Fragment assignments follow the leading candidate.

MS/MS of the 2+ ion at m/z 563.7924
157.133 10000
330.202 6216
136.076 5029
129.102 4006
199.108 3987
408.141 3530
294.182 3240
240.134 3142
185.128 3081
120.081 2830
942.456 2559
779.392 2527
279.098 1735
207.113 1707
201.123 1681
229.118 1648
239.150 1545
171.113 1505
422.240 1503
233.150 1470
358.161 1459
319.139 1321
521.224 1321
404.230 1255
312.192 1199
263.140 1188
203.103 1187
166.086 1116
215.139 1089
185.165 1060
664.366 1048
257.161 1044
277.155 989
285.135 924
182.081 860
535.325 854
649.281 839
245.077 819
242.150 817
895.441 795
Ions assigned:
Imm-F	120.08
Imm-Y	136.08
a2	157.13
y1	166.09
b2	185.13
int IQ	242.15
int DE	245.08
int QK	257.16
y2-NH3	277.16
int YD	279.10
y2	294.18
int DEI	358.16
y3-H2O	404.23
int YDE	408.14
y3	422.24
int IYDE	521.22
y4	535.33
y5	664.37
y6	779.39
y7	942.46
Hits:
1) AIYDEIQKF (99%)
Modified residues: none
Bond coverage: 7 of 8
Precursor neutral mass: 1125.570 Da

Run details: Biological source: Caenorhabditis elegans. The sample was digested using chymotrypsin.